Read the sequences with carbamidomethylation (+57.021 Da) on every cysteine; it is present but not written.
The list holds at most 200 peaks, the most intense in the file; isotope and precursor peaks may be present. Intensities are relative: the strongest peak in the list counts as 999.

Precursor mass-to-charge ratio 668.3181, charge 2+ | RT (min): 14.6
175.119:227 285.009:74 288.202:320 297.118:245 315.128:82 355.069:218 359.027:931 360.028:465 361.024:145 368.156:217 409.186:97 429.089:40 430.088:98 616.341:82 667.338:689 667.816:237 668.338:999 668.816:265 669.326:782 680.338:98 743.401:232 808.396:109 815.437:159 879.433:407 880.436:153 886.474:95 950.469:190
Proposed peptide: EANAAAQTAVSM[+15.9949]R
Chance of being right: 99%
Molecular formula: C52H90N18O21S
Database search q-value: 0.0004
Observed mass: 1334.622 Da
Order not shown by the fragments: E1-N3, T8-V10, S11-M12
Explained peaks:
175.119	y1
409.186	y3
680.338	y6
808.396	y7
879.433	y8
950.469	y9
315.128	b3
616.341	y6-CH4SO
815.437	y8-CH4SO
886.474	y9-CH4SO
297.118	b3-H2O
368.156	b4-H2O
880.436	y8 13C

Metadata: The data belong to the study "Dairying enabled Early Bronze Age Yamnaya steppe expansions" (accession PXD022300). Cleaved with trypsin. The spectra were recorded on Q Exactive HF.